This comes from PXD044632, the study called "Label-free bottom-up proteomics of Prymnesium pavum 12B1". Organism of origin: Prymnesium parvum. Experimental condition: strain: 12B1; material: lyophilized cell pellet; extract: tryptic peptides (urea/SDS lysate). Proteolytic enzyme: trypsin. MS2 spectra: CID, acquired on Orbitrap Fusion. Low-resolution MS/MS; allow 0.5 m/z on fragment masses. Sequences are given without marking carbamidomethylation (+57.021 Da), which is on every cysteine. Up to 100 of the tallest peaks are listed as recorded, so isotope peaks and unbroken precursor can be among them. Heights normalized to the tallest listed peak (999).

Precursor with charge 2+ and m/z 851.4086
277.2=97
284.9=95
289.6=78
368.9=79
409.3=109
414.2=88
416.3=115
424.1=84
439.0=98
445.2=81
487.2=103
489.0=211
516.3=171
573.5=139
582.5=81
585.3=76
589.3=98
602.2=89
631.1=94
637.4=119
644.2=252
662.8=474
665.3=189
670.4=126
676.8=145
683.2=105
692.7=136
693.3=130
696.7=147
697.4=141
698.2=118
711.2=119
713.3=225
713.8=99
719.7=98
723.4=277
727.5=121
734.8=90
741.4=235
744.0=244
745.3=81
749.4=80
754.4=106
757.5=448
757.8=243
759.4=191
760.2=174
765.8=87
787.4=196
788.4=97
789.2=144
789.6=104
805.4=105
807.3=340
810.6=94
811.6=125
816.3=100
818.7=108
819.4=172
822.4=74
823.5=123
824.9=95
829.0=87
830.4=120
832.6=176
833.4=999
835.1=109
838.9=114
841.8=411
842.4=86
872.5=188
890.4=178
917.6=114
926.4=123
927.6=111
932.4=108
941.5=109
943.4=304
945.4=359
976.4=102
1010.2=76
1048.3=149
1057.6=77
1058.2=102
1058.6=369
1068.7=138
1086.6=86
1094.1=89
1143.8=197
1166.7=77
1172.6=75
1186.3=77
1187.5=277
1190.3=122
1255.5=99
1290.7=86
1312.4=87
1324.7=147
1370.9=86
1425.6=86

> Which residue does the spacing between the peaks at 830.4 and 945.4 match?
Spacing 115.0 -> aspartate (D), residue mass 115.0.

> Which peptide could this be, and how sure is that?
YLTHEDADLQAQAAR - very high

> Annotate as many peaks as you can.
* 445.2 = y(4)
* 516.3 = y(5)
* 757.5 = y(7)
* 872.5 = y(8)
* 943.4 = y(9)
* 1058.6 = y(10)
* 1187.5 = y(11)
* 1324.7 = y(12)
* 662.8 = y(12)^2+
* 1425.6 = y(13)
* 277.2 = b(2)
* 759.4 = b(6)
* 830.4 = b(7)
* 945.4 = b(8)
* 1186.3 = b(10)
* 741.4 = b(6)-H2O
* 487.2 = a(4)
* 644.2 = b(5) or y(6)
* 842.4 = parent-H2O^2+

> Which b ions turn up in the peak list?
b2, b6, b7, b8 and b10.

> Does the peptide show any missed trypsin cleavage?
No, none.

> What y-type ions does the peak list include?
y4, y5, y7, y8, y9, y10, y11, y12 and y13.